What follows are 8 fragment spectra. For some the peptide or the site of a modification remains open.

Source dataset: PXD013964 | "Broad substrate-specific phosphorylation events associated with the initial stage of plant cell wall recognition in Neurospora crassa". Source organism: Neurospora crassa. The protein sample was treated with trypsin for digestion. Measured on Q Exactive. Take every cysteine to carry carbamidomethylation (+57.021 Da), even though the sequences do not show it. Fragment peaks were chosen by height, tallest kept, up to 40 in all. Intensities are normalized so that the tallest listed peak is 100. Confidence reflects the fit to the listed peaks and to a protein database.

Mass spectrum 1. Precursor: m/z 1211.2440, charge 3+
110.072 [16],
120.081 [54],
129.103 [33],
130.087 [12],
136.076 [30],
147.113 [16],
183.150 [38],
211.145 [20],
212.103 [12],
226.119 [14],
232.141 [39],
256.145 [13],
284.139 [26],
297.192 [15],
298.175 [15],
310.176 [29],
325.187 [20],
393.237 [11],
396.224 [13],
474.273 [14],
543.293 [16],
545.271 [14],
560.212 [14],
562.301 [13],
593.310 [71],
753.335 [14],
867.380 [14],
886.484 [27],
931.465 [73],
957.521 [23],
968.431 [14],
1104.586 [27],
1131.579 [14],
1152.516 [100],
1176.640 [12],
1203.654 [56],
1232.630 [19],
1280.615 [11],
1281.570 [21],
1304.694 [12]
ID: unassigned

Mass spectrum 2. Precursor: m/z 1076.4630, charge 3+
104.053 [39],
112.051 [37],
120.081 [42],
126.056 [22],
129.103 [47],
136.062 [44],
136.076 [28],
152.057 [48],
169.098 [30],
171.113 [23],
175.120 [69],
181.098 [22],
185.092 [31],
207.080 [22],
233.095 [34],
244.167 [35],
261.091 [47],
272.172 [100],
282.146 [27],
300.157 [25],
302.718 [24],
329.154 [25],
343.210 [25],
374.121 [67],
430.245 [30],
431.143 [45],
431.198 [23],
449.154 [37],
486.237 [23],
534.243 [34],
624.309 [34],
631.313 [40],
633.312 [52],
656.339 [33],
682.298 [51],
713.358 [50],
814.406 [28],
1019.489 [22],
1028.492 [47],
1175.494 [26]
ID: unidentified

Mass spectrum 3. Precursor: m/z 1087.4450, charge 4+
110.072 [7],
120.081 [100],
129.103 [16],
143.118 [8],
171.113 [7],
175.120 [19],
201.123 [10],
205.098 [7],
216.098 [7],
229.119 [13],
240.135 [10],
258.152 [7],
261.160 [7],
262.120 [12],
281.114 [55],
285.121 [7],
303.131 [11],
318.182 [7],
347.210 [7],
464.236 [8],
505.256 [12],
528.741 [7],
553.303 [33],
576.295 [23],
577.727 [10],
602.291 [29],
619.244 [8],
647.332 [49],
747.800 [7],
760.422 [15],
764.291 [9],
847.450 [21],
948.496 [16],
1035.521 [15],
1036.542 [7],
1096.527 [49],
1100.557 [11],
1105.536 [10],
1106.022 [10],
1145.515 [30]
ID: no reliable match

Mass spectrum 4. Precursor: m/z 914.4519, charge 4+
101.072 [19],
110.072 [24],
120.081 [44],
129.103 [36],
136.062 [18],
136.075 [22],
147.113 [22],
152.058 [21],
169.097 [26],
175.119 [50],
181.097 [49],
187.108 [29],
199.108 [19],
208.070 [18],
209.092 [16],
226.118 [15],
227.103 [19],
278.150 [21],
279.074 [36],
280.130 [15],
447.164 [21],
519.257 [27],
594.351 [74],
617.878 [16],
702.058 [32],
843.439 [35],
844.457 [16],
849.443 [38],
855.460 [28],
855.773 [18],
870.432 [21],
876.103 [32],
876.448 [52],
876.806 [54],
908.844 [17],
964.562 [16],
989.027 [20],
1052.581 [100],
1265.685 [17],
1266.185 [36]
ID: unknown

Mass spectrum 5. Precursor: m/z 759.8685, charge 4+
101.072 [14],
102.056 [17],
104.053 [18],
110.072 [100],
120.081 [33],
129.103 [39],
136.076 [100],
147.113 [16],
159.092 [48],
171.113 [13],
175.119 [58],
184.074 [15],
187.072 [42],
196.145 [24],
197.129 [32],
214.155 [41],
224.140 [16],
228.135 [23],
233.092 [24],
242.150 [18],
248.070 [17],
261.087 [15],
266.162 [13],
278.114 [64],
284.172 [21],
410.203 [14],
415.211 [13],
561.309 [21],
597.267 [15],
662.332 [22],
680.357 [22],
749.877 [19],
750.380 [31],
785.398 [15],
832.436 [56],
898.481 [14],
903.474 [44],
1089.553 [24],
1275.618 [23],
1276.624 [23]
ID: not identified

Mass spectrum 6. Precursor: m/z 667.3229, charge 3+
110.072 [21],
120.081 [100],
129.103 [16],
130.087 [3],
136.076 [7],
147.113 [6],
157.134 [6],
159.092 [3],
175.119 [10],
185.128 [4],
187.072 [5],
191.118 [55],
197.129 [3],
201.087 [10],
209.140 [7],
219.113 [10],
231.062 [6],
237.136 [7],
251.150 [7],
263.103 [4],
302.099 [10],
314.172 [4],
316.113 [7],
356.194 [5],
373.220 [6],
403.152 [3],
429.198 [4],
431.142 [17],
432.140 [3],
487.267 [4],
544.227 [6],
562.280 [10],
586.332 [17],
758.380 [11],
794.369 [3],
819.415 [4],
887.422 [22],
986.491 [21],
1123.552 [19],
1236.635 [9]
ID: unidentified

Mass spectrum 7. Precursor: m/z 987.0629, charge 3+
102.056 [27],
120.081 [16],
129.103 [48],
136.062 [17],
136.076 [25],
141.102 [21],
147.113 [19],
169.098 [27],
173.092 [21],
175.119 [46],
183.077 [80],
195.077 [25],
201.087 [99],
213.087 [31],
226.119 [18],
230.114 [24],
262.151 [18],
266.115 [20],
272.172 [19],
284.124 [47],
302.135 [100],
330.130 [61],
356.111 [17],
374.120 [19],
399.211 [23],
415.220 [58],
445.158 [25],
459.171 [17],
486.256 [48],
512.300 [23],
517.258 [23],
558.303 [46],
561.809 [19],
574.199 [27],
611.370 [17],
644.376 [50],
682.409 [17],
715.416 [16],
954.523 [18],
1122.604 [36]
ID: no reliable match

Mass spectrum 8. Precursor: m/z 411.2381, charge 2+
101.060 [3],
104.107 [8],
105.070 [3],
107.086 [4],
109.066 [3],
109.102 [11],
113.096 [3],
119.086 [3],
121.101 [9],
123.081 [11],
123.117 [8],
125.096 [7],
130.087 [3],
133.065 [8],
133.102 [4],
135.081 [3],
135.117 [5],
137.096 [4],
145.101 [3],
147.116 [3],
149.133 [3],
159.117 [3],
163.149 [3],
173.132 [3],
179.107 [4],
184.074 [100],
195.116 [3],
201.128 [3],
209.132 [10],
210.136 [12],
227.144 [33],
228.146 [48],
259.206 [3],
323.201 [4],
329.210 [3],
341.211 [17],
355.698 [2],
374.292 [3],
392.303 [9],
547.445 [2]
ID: no peptide assigned